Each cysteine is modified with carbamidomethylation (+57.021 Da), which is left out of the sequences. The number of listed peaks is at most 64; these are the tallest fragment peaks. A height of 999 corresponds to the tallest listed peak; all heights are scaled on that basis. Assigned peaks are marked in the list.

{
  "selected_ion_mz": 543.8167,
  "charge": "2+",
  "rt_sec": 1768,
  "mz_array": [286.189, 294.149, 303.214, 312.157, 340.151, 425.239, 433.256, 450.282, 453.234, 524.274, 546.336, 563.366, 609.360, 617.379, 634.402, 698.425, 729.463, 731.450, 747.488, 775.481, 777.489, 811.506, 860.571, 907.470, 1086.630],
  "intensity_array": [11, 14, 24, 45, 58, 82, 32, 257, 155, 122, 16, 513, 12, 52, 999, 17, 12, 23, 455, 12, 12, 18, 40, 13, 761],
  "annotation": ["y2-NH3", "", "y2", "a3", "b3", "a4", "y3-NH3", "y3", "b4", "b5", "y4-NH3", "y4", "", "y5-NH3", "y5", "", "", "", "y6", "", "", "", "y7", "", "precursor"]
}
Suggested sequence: [Gln->pyro-Glu]-QDILAIFKR (confidence 0.99)
Formula: C51H83N13O13
Error: -4.1 ppm
Share of listed intensity explained: 96%
Cleavages seen: 6 of 8
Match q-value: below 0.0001
Source protein: ADP-ribosylation factor GTPase-activating protein 3 (Arfgap3, Q9D8S3)
Location: 7-15
Taxon: Mus musculus
Measured neutral mass: 1085.619 Da

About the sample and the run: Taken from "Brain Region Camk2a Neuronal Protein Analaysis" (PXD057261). Sample: Mus musculus. Protein digestion was performed with trypsin. The mass spectrometer used for acquisition was timsTOF Pro.